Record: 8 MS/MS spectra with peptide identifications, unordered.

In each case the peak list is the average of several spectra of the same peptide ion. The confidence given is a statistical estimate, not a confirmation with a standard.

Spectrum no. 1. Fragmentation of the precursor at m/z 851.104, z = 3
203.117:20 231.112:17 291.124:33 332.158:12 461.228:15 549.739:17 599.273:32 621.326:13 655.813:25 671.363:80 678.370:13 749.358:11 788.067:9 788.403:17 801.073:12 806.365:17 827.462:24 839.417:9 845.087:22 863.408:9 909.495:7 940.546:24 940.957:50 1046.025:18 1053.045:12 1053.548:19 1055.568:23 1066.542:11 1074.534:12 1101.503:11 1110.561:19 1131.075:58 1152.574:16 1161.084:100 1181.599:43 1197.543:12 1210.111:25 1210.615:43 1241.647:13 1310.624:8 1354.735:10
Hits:
1. MVTDGTENHLVLWDLRPLGLTGN (near certain, 99%)
Formula: C112H179N31O35S
Residues the ladder does not order: G5-E7, N8-L10, P17-L18
Marked peaks: 203.117 is a2, 231.112 is b2, 291.124 is y3, 332.158 is b3, 461.228 is y5, 549.739 is b10++, 599.273 is b11++, 621.326 is y11++, 655.813 is b12++, 671.363 is y7, 806.365 is b14++, 827.462 is y8, 845.087 is p-H2O+++, 909.495 is y16++, 940.546 is y9, 940.957 is b16++, 1046.025 is b18++, 1053.045 is y19++, 1053.548 is y19++ isotope, 1055.568 is y10, 1074.534 is b19++, 1110.561 is y20++, 1131.075 is b20++, 1152.574 is y21-NH3++, 1161.084 is y21++, 1181.599 is b21++, 1197.543 is b11, 1210.111 is b22++, 1210.615 is y22++, 1241.647 is y11, 1310.624 is b12, 1354.735 is y12

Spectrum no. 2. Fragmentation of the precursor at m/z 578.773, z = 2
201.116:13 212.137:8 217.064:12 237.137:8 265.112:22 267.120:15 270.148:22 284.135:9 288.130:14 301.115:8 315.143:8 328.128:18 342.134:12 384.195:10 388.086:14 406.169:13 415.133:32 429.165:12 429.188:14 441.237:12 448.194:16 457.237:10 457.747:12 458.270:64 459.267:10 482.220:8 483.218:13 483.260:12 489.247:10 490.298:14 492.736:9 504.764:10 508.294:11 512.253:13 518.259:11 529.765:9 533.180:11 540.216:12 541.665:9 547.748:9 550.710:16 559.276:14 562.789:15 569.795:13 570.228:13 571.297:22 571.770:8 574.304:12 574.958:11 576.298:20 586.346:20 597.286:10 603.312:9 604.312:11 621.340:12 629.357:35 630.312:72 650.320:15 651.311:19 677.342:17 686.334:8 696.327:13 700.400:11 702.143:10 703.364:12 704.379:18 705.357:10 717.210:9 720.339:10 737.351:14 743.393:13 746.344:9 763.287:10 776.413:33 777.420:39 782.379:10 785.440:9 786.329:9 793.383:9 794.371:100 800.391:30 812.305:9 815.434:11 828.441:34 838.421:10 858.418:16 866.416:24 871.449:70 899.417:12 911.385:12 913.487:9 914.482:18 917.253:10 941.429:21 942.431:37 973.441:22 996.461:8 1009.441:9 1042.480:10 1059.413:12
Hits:
1. NTFGSNTYPR (very likely, 90%)
Formula: C50H73N15O17
Residues the ladder does not order: N6-R10
Marked peaks: 518.259 is y4-H2O, 650.320 is y5, 737.351 is y6, 794.371 is y7, 941.429 is y8, 1042.480 is y9

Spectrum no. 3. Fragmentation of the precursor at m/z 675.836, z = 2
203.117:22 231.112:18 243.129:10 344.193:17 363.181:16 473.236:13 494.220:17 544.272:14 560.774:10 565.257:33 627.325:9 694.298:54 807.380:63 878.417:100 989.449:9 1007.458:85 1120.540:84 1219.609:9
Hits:
1. MVLEALEAMSEK (near certain, 99%)
Formula: C57H99N13O20S2
Residues the ladder does not order: S10-K12
Marked peaks: 203.117 is a2, 231.112 is b2, 243.129 is int. LE, 344.193 is b3, 363.181 is y3, 473.236 is b4, 494.220 is y4, 544.272 is b5, 560.774 is y10++, 565.257 is y5, 694.298 is y6, 807.380 is y7, 878.417 is y8, 989.449 is y9-H2O, 1007.458 is y9, 1120.540 is y10, 1219.609 is y11

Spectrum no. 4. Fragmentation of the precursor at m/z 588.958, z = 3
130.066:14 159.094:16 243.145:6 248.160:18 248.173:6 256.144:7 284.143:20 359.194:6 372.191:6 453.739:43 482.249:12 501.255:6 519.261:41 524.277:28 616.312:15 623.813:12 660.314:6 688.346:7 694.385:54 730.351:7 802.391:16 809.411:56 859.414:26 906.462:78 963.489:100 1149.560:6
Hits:
1. NKEFPWGPDGLFETK (near certain, 99%)
Formula: C83H117N19O24
Residues the ladder does not order: N1-K2, G10-L11, F12-E13, T14-K15
Marked peaks: 159.094 is imm. W, 243.145 is b2, 248.160 is y2, 256.144 is int. PW-CO, 284.143 is int. PW, 359.194 is y3-H2O, 372.191 is b3, 453.739 is y8++, 482.249 is y9++, 501.255 is b4-H2O, 519.261 is b4, 524.277 is y4, 616.312 is b5, 623.813 is y11++, 688.346 is y12-H2O++, 694.385 is y6, 802.391 is b6, 809.411 is y7, 859.414 is b7, 906.462 is y8, 963.489 is y9, 1149.560 is y10

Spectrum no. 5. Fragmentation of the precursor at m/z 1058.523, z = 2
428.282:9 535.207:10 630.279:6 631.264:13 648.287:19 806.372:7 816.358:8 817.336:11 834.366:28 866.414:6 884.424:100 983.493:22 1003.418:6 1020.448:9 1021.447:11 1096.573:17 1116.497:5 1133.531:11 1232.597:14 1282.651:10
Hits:
1. NTFGDLWWLVPEDDPIAK (very likely, 90%)
Formula: C100H142N22O29
Residues the ladder does not order: N1-D5, P11-D14, P15-K18
Marked peaks: 428.282 is y4, 535.207 is b5, 630.279 is b6-H2O, 631.264 is b6-NH3, 648.287 is b6, 806.372 is a7, 816.358 is b7-H2O, 817.336 is b7-NH3, 834.366 is b7, 866.414 is y8-H2O, 884.424 is y8, 983.493 is y9, 1003.418 is b8-NH3, 1020.448 is b8, 1021.447 is b8 isotope, 1096.573 is y10, 1116.497 is b9-NH3, 1133.531 is b9, 1232.597 is b10, 1282.651 is y11

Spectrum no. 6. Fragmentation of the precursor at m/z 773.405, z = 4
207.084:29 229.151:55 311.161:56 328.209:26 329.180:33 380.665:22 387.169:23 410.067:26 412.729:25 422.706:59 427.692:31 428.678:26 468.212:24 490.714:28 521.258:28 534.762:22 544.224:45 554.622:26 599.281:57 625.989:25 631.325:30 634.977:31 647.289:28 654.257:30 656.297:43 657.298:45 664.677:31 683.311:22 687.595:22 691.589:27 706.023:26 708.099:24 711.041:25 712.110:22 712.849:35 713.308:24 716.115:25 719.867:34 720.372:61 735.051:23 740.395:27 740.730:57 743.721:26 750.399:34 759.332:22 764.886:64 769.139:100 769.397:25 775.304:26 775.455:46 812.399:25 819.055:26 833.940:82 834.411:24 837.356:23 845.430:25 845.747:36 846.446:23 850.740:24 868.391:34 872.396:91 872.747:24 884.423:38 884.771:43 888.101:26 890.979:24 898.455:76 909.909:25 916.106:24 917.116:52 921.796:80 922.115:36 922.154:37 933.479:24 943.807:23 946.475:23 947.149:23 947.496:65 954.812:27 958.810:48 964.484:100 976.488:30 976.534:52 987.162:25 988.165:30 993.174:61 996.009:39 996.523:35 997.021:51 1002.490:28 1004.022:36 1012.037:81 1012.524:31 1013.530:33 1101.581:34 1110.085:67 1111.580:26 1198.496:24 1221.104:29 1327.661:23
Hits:
1. LSQFC[Carbamidomethyl]HVPVENILNIHDVPNLWHVPL (near certain, 99%)
Formula: C143H216N38O37S
Residues the ladder does not order: S2-Q3, F4-H6, P8-V9, I15-V18, P19-H23
Marked peaks: 229.151 is y2, 311.161 is b3-H2O, 328.209 is y3, 329.180 is b3, 387.169 is b6++, 427.692 is b7-H2O++, 534.762 is b9++, 544.224 is int. FC[Carbamidomethyl]HV, 599.281 is b10++, 647.289 is b11-H2O++, 656.297 is b11++, 706.023 is b18+++, 712.849 is b12++, 720.372 is y12++, 740.395 is y19+++, 740.730 is y19+++ isotope, 769.139 is p-NH3++++, 769.397 is b13++, 833.940 is y14++, 872.396 is b7, 921.796 is b23+++, 922.115 is b23+++ isotope, 947.496 is y16++, 954.812 is b24+++, 987.162 is b25+++, 993.174 is y25+++, 1012.037 is y17++, 1012.524 is y17++ isotope, 1101.581 is y19-NH3++, 1110.085 is y19++

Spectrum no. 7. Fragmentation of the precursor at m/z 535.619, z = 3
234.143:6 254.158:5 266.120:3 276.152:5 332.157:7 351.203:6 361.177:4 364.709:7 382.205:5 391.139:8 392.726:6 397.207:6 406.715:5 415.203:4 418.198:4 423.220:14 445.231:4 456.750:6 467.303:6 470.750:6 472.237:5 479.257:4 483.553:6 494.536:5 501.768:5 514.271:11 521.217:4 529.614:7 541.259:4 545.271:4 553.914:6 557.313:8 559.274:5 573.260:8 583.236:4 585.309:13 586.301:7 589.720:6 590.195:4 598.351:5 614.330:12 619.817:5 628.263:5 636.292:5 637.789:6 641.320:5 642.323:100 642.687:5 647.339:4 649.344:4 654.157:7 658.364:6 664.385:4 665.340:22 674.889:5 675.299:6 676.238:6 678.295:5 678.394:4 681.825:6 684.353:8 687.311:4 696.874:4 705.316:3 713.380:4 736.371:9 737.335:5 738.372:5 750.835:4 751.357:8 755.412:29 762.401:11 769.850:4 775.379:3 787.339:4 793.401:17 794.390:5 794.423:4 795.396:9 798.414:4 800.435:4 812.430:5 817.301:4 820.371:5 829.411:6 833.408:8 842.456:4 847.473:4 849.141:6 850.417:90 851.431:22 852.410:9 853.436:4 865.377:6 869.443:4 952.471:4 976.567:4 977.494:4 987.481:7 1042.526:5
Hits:
1. PRPYAGLGGAEIFEK (near certain, 99%)
Formula: C74H113N19O21
Residues the ladder does not order: P1-R2, E11-I12, E14-K15
Marked peaks: 254.158 is b2, 276.152 is y2, 332.157 is int. PYA, 351.203 is b3, 397.207 is y7++, 406.715 is b8++, 423.220 is y3, 470.750 is b10++, 501.768 is y10-H2O++, 514.271 is b4, 529.614 is p-H2O+++, 557.313 is a5, 559.274 is int. PYAGLG, 585.309 is b5, 614.330 is a6, 642.323 is b6, 647.339 is y5-H2O, 665.340 is y5, 736.371 is y6, 738.372 is b7-NH3, 755.412 is b7, 775.379 is y7-H2O, 793.401 is y7, 794.423 is b8-H2O, 795.396 is b8-NH3, 812.430 is b8, 833.408 is y8-NH3, 850.417 is y8, 851.431 is b9-H2O, 852.410 is b9-NH3, 869.443 is b9

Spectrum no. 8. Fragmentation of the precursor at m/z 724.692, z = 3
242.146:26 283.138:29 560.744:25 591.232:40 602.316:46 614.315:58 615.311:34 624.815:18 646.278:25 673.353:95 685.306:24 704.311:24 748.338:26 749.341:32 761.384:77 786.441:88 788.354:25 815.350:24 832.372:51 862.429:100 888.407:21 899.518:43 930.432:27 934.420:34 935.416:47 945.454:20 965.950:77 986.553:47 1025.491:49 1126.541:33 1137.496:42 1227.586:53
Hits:
1. LQAGADEFITTYTFGTHTAK (near certain, 99%)
Formula: C98H146N24O32
Residues the ladder does not order: L1-Q2, G4-E7, G15-K20
Marked peaks: 242.146 is b2, 614.315 is y6, 615.311 is y6 isotope, 685.306 is b7, 761.384 is y7, 815.350 is b8-NH3, 832.372 is b8, 862.429 is y8, 930.432 is y17++, 945.454 is b9, 965.950 is y18++, 1025.491 is y9, 1126.541 is y10, 1227.586 is y11

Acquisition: organism=Zea mays. Note that fragmentation was by CID.